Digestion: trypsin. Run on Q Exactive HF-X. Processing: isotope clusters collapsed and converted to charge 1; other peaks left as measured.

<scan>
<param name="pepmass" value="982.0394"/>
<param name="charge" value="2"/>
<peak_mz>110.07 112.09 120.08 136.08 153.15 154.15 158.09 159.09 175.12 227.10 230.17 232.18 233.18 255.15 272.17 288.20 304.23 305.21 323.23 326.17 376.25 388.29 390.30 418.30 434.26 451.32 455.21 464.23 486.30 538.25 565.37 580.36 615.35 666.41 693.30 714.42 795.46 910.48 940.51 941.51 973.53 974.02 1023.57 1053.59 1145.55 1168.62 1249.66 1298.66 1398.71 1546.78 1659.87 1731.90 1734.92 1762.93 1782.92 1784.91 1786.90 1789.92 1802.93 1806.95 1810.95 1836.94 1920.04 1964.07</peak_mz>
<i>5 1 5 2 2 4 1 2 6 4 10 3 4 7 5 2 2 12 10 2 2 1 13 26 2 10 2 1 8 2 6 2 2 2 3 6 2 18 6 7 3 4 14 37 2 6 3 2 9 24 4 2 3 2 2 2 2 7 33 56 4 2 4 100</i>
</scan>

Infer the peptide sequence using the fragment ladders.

Precursor (2+) at m/z 982.0394: neutral mass 1962.064 Da.

y ladder, read from the C-terminal end, beginning with water plus a proton (19.018):
y1 175.12: +156.10 = R
y2 272.17: +97.05 = P
y4 486.30: +214.13 = a gap (could be L/I + T, in either order)
y5 615.35: +129.05 = E
y6 714.42: +99.07 = V
y8 940.51: +226.09 = a gap (could be E + P, in either order)
y9 1053.59: +113.08 = L/I
y10 1168.62: +115.03 = D
y12 1398.71: +230.09 = a gap (could be E + T, or M + V, in either order)
Going from the last y ion to the whole peptide (MH+): 564.36 = a gap (could be F + L/I, after taking off the terminal +304.21, in either order)

Start at 1.007 (a proton) and follow the b series from the N-terminus:
b1 418.30: +417.29 = L/I with the terminal +304.21
b2 565.37: +147.07 = F
b3 666.41: +101.04 = T
b4 795.46: +129.05 = E
b5 910.48: +115.02 = D
b6 1023.57: +113.09 = L/I
b8 1249.66: +226.09 = a gap (could be E + P, in either order)

Putting the steps together: [TMTpro]-LFTEDL[gap 226.09]VE[gap 214.13]PR. This is not a full sequence. L stands for leucine or isoleucine, which have the same mass.

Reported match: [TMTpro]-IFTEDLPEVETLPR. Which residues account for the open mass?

226.09: PE, 226.095 by calculation
214.13: TL, 214.132 by calculation
Calculated mass 1962.063 Da; observed 1962.064 Da.

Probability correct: 0.99
Peak labels:
175.12 → y1
272.17 → y2
486.30 → y4
615.35 → y5
714.42 → y6
940.51 → y8
1053.59 → y9
1168.62 → y10
1398.71 → y12
418.30 → b1
565.37 → b2
666.41 → b3
795.46 → b4
910.48 → b5
1023.57 → b6
1249.66 → b8
158.09 → y1-NH3
255.15 → y2-NH3
390.30 → a1
973.53 → precursor-NH3++
326.17 → DLP internal
455.21 → EDLP internal
112.09 → imm R-NH3
120.08 → imm F
305.21 → cleaved tag